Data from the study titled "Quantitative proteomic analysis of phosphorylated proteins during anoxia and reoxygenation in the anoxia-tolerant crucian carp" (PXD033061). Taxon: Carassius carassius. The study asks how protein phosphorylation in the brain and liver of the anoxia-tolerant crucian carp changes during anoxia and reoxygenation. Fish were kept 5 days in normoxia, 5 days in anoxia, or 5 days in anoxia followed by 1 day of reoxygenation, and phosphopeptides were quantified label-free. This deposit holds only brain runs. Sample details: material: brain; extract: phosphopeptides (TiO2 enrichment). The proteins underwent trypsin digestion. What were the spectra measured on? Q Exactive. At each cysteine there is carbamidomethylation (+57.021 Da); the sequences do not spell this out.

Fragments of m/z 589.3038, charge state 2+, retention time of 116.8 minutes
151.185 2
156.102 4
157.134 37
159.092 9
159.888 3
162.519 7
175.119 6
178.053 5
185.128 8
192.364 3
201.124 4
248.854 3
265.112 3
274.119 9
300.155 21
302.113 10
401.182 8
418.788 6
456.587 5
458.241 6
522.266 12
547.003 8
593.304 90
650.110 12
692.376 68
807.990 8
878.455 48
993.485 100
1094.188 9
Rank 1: AIDWVAFAER
Confidence in the match: 99%
Modified residues: none
Elemental formula: C55H80N14O15
Monoisotopic mass: 1176.5928 Da
Mass error: +0.2 ppm
Explained intensity: 83%
Precursor neutral mass: 1176.593 Da
Interpreted peaks: 157.134 (a2) | 159.092 (Imm-W) | 175.119 (y1) | 185.128 (b2) | 274.119 (int DW-CO) | 300.155 (b3) | 302.113 (int DW) | 401.182 (int DWV) | 522.266 (y4) | 593.304 (y5) | 692.376 (y6) | 878.455 (y7) | 993.485 (y8)